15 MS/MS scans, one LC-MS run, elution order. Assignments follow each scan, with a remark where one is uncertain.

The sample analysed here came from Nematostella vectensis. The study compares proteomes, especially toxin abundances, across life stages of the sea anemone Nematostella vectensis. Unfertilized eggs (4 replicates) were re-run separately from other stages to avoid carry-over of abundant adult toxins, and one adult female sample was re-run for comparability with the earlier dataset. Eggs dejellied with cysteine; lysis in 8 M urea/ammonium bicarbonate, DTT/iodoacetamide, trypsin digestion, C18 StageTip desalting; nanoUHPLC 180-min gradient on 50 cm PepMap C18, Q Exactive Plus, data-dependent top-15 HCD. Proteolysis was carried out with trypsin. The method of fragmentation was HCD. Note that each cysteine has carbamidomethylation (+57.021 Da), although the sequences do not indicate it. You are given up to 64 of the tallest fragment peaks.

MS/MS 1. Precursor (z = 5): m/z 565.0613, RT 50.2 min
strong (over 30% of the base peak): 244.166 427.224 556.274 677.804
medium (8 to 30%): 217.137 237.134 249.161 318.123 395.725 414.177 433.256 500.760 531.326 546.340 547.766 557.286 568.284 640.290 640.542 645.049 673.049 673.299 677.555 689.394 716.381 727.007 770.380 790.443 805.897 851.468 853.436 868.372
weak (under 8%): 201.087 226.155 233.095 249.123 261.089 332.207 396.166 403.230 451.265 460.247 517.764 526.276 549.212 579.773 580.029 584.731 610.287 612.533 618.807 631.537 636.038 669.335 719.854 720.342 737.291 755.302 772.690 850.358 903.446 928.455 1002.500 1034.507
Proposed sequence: LMEMHGEASSHATTTTTDETGTKIDR selected as M+1
Assignment confidence: firm, 99%
Share of listed intensity explained: 21%
Bonds covered: 14 of 25
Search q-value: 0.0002
Interpreted peaks:
217.137 → a_2
395.725 → y_7 2+
403.230 → y_3
460.247 → y_8 2+
517.764 → y_9 2+
531.326 → y_4
568.284 → y_10 2+
618.807 → y_11 2+
669.335 → y_12 2+
689.394 → y_6
719.854 → y_13 2+
727.007 → y_21 3+
770.380 → y_14 2+
772.690 → y_22 3+
790.443 → y_7
805.897 → y_15 2+
1034.507 → y_9

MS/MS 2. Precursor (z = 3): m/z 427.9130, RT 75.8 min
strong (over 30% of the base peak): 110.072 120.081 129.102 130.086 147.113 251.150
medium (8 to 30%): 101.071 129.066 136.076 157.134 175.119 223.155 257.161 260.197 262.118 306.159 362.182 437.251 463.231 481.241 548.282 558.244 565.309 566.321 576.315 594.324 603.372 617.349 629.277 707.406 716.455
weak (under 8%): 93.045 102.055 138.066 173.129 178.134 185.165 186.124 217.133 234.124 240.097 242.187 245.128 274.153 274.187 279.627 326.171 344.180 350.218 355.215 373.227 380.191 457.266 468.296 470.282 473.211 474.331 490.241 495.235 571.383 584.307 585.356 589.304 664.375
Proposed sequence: KLMPFVQYVR selected as M+1
Assignment confidence: firm, 99%
Share of listed intensity explained: 24%
Bonds covered: 8 of 9
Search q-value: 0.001
Interpreted peaks:
101.071 → imm(Q)
120.081 → imm(F)
136.076 → imm(Y)
175.119 → y_1
242.187 → b_2
257.161 → y_2-NH3
274.187 → y_2
355.215 → b_3-H2O
373.227 → b_3
437.251 → y_3
470.282 → b_4
548.282 → y_4-NH3
565.309 → y_4
617.349 → b_5
664.375 → y_5

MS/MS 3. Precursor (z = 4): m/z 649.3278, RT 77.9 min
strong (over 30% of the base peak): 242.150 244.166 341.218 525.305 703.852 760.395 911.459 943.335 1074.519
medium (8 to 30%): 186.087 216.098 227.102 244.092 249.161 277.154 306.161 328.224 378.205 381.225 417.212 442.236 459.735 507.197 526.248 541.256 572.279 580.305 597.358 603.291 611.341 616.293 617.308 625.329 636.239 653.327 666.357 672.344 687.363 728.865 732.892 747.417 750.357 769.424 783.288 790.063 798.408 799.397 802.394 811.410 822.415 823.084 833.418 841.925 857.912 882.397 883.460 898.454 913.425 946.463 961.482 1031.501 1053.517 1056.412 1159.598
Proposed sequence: AGPGERETLYITTDKYCIPSPPK selected as M+1
Assignment confidence: firm, 99%
Share of listed intensity explained: 41%
Bonds covered: 11 of 22
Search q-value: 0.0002
Interpreted peaks:
244.166 → y_2
341.218 → y_3
378.205 → internal-TLY
525.305 → y_5
653.327 → y_11 2+
703.852 → y_12 2+
760.395 → y_13 2+
790.063 → y_20 3+
798.408 → y_7
822.415 → y_21 3+
833.418 → y_14-NH3 2+
841.925 → y_14 2+
883.460 → a_9
898.454 → b_16 2+
911.459 → b_9
961.482 → y_8
1074.519 → b_10

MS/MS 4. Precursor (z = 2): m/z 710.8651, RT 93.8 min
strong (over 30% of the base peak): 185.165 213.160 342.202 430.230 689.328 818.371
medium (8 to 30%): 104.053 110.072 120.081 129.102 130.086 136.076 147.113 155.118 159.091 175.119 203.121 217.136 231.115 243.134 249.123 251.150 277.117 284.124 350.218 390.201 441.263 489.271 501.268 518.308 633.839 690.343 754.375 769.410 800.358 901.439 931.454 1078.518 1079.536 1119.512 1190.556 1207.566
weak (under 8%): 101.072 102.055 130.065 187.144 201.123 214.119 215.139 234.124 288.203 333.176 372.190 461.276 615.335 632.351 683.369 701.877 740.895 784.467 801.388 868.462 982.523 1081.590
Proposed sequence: VIEFIEGMAPGEK selected as M+1
Assignment confidence: firm, 99%
Share of listed intensity explained: 62%
Bonds covered: 9 of 12
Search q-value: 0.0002
Interpreted peaks:
102.055 → imm(E)
104.053 → imm(M)
120.081 → imm(F)
129.102 → y_1-H2O
130.086 → y_1-NH3
147.113 → y_1
185.165 → a_2
213.160 → b_2
215.139 → internal-IE-CO
243.134 → internal-IE
249.123 → internal-EF-CO
277.117 → internal-EF
284.124 → internal-PGE
333.176 → y_3
342.202 → b_3
372.190 → internal-IEF-H2O
390.201 → internal-IEF
430.230 → y_4
461.276 → a_4
489.271 → b_4
501.268 → y_5
689.328 → y_7
800.358 → y_8-H2O
818.371 → y_8
931.454 → y_9
1078.518 → y_10
1207.566 → y_11

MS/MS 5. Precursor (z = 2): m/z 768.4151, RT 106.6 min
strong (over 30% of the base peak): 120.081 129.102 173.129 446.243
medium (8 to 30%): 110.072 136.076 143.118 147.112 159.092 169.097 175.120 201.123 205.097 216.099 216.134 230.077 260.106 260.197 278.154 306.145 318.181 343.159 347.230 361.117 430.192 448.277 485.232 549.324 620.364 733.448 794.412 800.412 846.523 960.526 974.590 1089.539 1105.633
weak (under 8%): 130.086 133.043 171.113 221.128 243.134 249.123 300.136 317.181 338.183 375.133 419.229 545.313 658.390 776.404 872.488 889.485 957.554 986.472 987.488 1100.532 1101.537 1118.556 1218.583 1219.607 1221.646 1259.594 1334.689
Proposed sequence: SLNDMQLLATTSKL selected as M+1
Assignment confidence: firm, 99%
Share of listed intensity explained: 36%
Bonds covered: 10 of 13
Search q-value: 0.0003
Interpreted peaks:
173.129 → a_2
201.123 → b_2
260.197 → y_2
317.181 → internal-TSK
343.159 → internal-LND
347.230 → y_3
361.117 → internal-NDM
375.133 → internal-DMQ
430.192 → b_4
448.277 → y_4
549.324 → y_5
620.364 → y_6
733.448 → y_7
846.523 → y_8
957.554 → y_9-NH3
974.590 → y_9
1105.633 → y_10
1334.689 → y_12

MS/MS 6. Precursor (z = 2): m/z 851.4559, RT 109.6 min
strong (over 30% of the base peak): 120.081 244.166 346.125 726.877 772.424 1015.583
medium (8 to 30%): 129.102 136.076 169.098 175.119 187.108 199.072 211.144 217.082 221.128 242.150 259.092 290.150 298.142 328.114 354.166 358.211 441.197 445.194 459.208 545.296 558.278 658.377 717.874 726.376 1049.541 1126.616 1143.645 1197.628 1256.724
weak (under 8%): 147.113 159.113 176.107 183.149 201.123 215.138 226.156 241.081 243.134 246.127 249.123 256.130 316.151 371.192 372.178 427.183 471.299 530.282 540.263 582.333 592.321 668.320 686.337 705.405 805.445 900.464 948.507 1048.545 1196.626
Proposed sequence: VSEELQPLFISVDPK selected as M+1
Assignment confidence: firm, 99%
Share of listed intensity explained: 72%
Bonds covered: 10 of 14
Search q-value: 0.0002
Interpreted peaks:
120.081 → imm(F)
129.102 → y_1-H2O
147.113 → y_1
159.113 → a_2
169.098 → b_2-H2O
183.149 → internal-PL-CO
187.108 → b_2
199.072 → internal-SE-H2O
201.123 → internal-IS
211.144 → internal-PL
215.138 → internal-EL-CO
217.082 → internal-SE
226.156 → y_2-H2O
241.081 → internal-EE-H2O
242.150 → internal-LQ
243.134 → internal-EL
244.166 → y_2
259.092 → internal-EE
298.142 → b_3-H2O
316.151 → b_3
328.114 → internal-SEE-H2O
346.125 → internal-SEE
354.166 → internal-EEL-H2O
358.211 → internal-PLF
371.192 → internal-ELQ
372.178 → internal-EEL
427.183 → b_4-H2O
445.194 → b_4
459.208 → internal-SEEL
471.299 → internal-PLFI
530.282 → a_5
540.263 → b_5-H2O
545.296 → y_5
558.278 → b_5
658.377 → y_6
668.320 → b_6-H2O
686.337 → b_6
805.445 → y_7
1015.583 → y_9
1126.616 → y_10-NH3
1143.645 → y_10
1256.724 → y_11

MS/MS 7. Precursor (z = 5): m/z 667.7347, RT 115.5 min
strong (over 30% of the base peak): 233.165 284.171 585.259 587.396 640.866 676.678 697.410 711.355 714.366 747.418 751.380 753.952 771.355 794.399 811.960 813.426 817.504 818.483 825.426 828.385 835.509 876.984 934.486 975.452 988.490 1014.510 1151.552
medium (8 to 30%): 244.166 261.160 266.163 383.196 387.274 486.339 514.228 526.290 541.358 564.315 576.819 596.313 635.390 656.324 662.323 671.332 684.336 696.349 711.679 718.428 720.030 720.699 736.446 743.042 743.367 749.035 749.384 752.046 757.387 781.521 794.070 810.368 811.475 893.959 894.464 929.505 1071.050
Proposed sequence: IFTGHSAVVEDVSWHLLHESLFGSVADDHK selected as M+2
Assignment confidence: good, 90%
Share of listed intensity explained: 37%
Bonds covered: 12 of 29
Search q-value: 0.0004
Interpreted peaks:
233.165 → a_2
261.160 → b_2
266.163 → y_2-H2O
284.171 → y_2
514.228 → y_4
585.259 → y_5
684.336 → y_6
696.349 → b_7-H2O
714.366 → b_7
720.030 → b_19 3+
749.035 → b_20 3+
771.355 → y_7
810.368 → y_8-H2O
813.426 → b_8
825.426 → y_15-H2O 2+
828.385 → y_8
893.959 → y_16-H2O 2+
894.464 → y_16-H2O 2+ isotope
975.452 → y_9

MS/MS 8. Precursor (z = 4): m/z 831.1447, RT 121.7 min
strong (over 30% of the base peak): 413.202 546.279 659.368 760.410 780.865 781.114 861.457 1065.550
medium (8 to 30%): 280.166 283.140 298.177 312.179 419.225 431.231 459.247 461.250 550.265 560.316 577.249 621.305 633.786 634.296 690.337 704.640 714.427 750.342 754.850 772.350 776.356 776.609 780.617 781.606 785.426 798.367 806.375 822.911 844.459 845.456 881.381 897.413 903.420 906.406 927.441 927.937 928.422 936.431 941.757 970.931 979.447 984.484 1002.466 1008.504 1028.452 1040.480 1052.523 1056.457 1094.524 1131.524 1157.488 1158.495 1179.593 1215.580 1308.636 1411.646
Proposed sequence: SLPSLDSSQDWHLLESSEENGFTTLSFHR selected as M+2
Assignment confidence: firm, 98%
Share of listed intensity explained: 49%
Bonds covered: 14 of 28
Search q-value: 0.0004
Interpreted peaks:
280.166 → b_3-H2O
298.177 → b_3
312.179 → y_2
413.202 → internal-PSLD
431.231 → y_7 2+
459.247 → y_3
546.279 → y_4
659.368 → y_5
760.410 → y_6
780.617 → y_27 4+
780.865 → y_27 4+ isotope
781.114 → y_27 4+ 2nd isotope
806.375 → y_14 2+
861.457 → y_7
927.441 → y_16 2+
927.937 → y_16 2+ isotope
1040.480 → y_27 3+
1065.550 → y_9
1179.593 → y_10
1308.636 → y_11
1411.646 → y_24 2+

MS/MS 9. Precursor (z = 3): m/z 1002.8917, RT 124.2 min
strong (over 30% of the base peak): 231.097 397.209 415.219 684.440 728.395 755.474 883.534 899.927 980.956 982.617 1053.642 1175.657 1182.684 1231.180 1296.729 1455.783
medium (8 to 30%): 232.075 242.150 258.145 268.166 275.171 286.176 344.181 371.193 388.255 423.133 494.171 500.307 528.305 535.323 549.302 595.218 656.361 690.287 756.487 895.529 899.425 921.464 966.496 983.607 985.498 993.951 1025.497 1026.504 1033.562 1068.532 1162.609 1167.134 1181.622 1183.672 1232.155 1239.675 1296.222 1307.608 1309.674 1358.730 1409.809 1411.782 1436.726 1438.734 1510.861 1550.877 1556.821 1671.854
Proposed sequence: AITEIQPLNLLKDTPPVEQQELFIQK selected as M+1
Assignment confidence: firm, 99%
Share of listed intensity explained: 46%
Bonds covered: 13 of 25
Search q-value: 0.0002
Interpreted peaks:
258.145 → y_2-NH3
268.166 → y_4 2+
275.171 → y_2
286.176 → b_3
344.181 → internal-ITE
371.193 → internal-EIQ
388.255 → y_3
397.209 → b_4-H2O
415.219 → b_4
500.307 → a_5
528.305 → b_5
535.323 → y_4
656.361 → b_6
728.395 → y_12 2+
1033.562 → y_8
1162.609 → y_9
1167.134 → y_20-NH3 2+
1175.657 → y_20 2+
1231.180 → y_21-NH3 2+
1239.675 → y_21 2+
1296.222 → y_22 2+
1296.729 → y_22 2+ isotope
1358.730 → y_11
1455.783 → y_12
1550.877 → b_14
1556.821 → y_13
1671.854 → y_14

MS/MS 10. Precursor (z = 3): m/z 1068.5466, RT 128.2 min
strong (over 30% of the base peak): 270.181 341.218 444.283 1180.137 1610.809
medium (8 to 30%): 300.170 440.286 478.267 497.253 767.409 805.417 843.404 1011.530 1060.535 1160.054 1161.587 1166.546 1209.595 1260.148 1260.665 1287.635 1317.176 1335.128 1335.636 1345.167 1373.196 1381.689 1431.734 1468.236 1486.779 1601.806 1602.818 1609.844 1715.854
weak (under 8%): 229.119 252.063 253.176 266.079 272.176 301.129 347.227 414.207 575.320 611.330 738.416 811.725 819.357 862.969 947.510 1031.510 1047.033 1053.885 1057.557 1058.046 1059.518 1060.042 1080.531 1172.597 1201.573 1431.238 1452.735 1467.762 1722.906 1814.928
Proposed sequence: LWNTLGVVCGSSLVDNPDLSQHAFIMSIK selected as M+2
Assignment confidence: good, 90%
Share of listed intensity explained: 35%
Bonds covered: 13 of 28
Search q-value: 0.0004
Interpreted peaks:
270.181 → internal-LGV
272.176 → a_2
300.170 → b_2
347.227 → y_3
414.207 → b_3
478.267 → y_4
497.253 → b_4-H2O
611.330 → b_5-NH3
738.416 → y_6
767.409 → b_7-NH3
1057.557 → y_9-NH3
1160.054 → y_21 2+
1161.587 → y_10
1209.595 → y_22 2+
1287.635 → y_24 2+
1486.779 → b_14
1601.806 → b_15
1602.818 → b_15 isotope
1715.854 → b_16
1814.928 → y_16

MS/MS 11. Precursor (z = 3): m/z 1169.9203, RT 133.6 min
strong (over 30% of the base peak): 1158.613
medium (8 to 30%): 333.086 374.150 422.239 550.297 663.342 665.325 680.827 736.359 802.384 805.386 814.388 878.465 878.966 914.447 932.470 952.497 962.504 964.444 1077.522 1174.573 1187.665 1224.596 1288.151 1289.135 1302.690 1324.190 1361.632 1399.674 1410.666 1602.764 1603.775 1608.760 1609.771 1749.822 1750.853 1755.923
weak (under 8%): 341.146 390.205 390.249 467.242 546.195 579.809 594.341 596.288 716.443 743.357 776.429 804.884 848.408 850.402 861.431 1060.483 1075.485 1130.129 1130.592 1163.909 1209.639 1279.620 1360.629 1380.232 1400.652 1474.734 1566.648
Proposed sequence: YFRPSGGYFVWLEFPENIDTQELLNVSKR selected as M+3
Assignment confidence: fair, 70%
Other possibilities: YFRPSGGYFVWLEFPEN[+0.9840]IDTQELLNVSKR selected as M+2 (speculative, 20%)
A deamidated peptide is hard to tell from a heavier isotope of the unmodified one.
Interpreted peaks, assuming the first:
341.146 → internal-PEN
390.205 → internal-LEF
390.249 → y_3
467.242 → b_3
594.341 → y_10 2+
596.288 → internal-YFVW
680.827 → b_11 2+
716.443 → y_6
878.465 → y_15 2+
878.966 → y_15 2+ isotope
1075.485 → b_9
1174.573 → b_10
1187.665 → y_10
1302.690 → y_11
1360.629 → b_11
1361.632 → b_11 isotope
1602.764 → b_13
1603.775 → b_13 isotope
1749.822 → b_14
1755.923 → y_15

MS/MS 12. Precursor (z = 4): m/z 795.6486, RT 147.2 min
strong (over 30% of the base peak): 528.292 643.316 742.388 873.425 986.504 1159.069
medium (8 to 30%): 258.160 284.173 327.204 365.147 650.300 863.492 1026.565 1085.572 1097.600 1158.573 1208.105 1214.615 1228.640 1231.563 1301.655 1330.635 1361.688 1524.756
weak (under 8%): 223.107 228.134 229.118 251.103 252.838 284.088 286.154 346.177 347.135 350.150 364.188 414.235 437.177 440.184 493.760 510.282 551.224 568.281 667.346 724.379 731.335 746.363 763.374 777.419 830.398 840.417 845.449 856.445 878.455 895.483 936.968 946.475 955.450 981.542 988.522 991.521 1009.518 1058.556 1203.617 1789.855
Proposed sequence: VLNSYWVGQDSIYKYFEVIMVDPFHK selected as M+2
Assignment confidence: firm, 98%
Share of listed intensity explained: 70%
Bonds covered: 14 of 25
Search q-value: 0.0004
Interpreted peaks:
223.107 → internal-SY-CO
228.134 → internal-LN
229.118 → internal-EV
251.103 → internal-SY
258.160 → internal-WV-CO
284.173 → y_2
286.154 → internal-WV
327.204 → b_3
346.177 → internal-SIY-H2O
347.135 → internal-NSY-H2O
350.150 → internal-YW
364.188 → internal-SIY
365.147 → internal-NSY
414.235 → b_4
440.184 → internal-YFE
493.760 → y_8 2+
510.282 → y_4-H2O
528.292 → y_4
551.224 → internal-NSYW
643.316 → y_5
724.379 → y_6-H2O
742.388 → y_6
763.374 → b_6
873.425 → y_7
986.504 → y_8
1085.572 → y_9
1158.573 → y_19 2+
1159.069 → y_19 2+ isotope
1208.105 → y_20 2+
1214.615 → y_10
1231.563 → b_11-H2O
1361.688 → y_11
1524.756 → y_12

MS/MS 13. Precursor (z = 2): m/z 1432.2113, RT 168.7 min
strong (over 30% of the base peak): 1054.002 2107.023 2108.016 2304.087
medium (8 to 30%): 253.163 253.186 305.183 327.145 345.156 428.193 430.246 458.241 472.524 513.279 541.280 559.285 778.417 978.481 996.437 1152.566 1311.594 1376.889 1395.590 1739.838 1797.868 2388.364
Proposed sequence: ASWITPVPGGVGPMTVAMLMMNTVDSAK selected as M+2
Assignment confidence: good, 90%
Share of listed intensity explained: 65%
Bonds covered: 8 of 27
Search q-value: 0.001
Interpreted peaks:
305.183 → y_3
327.145 → b_3-H2O
345.156 → b_3
430.246 → a_4
458.241 → b_4
541.280 → b_5-H2O
559.285 → b_5
996.437 → y_9
1054.002 → y_21 2+
1311.594 → y_12
1739.838 → y_16
2107.023 → y_21
2108.016 → y_21 isotope

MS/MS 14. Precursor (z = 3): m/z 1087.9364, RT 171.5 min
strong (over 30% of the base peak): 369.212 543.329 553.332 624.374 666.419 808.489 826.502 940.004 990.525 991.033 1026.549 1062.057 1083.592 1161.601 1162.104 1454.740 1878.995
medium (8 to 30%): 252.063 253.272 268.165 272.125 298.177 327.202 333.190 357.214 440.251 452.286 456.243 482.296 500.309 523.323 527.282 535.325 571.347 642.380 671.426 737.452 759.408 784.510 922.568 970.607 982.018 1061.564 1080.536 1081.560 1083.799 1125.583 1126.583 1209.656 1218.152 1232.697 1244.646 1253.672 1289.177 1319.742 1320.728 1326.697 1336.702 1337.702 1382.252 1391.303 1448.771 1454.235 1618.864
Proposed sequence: TITALALAALAEAATPYGIESFDSVLKPLWK selected as M+1
Assignment confidence: firm, 99%
Share of listed intensity explained: 71%
Bonds covered: 18 of 30
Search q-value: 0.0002
Interpreted peaks:
272.125 → internal-AEA
298.177 → b_3-H2O
327.202 → internal-ALAA
333.190 → y_2
357.214 → internal-TALA
369.212 → b_4-H2O
482.296 → b_5-H2O
500.309 → b_5
543.329 → y_4
553.332 → b_6-H2O
571.347 → b_6
666.419 → b_7-H2O
671.426 → y_5
737.452 → b_8-H2O
784.510 → y_6
808.489 → b_9-H2O
826.502 → b_9
940.004 → y_16 2+
970.607 → y_8
982.018 → y_17-NH3 2+
990.525 → y_17 2+
991.033 → y_17 2+ isotope
1061.564 → y_19 2+
1062.057 → y_19 2+ isotope
1161.601 → y_21 2+
1162.104 → y_21 2+ isotope
1209.656 → y_22-NH3 2+
1218.152 → y_22 2+
1232.697 → y_10
1244.646 → y_23-H2O 2+
1253.672 → y_23 2+
1289.177 → y_24 2+
1319.742 → y_11
1336.702 → y_25-H2O 2+
1448.771 → y_12
1618.864 → y_14
1878.995 → y_16

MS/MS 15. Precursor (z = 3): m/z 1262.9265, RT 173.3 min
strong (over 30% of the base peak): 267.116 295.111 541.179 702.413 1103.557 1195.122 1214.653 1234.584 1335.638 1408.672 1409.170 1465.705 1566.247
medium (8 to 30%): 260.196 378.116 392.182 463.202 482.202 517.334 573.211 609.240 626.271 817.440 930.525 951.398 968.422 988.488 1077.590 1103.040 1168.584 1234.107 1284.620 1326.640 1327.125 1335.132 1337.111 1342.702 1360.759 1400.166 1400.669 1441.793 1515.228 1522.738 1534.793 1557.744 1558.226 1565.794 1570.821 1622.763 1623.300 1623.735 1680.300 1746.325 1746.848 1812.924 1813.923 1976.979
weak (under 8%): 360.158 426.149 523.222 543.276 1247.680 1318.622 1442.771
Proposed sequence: YMMDLSNLFTTMMTQYNEQ[+0.9840]VQHFIDGQGSILK selected as M+2
Assignment confidence: tentative, 55%
Other possibilities: YMMDLSNLFTTMMTQYN[+0.9840]EQVQHFIDGQGSILK selected as M+2 (speculative, 15%); YMMDLSNLFTTMMTQ[+0.9840]YNEQVQHFIDGQGSILK selected as M+2 (speculative, 10%); other (speculative, 20%)
Interpreted peaks, assuming the first:
260.196 → y_2
267.116 → a_2
295.111 → b_2
360.158 → internal-MDL
378.116 → internal-MMD
426.149 → b_3
517.334 → y_5
541.179 → b_4
702.413 → y_7
817.440 → y_8
930.525 → y_9
951.398 → b_8-NH3
968.422 → b_8
1077.590 → y_10
1214.653 → y_11
1234.584 → y_21 2+
1326.640 → y_23-H2O 2+
1327.125 → y_23-NH3 2+
1335.638 → y_23 2+
1342.702 → y_12
1400.166 → y_24-H2O 2+
1400.669 → y_24-H2O 2+ isotope
1409.170 → y_24 2+
1441.793 → y_13
1465.705 → y_25 2+
1522.738 → y_26 2+
1557.744 → y_27-NH3 2+
1566.247 → y_27 2+
1570.821 → y_14
1680.300 → y_29 2+
1813.923 → y_16
1976.979 → y_17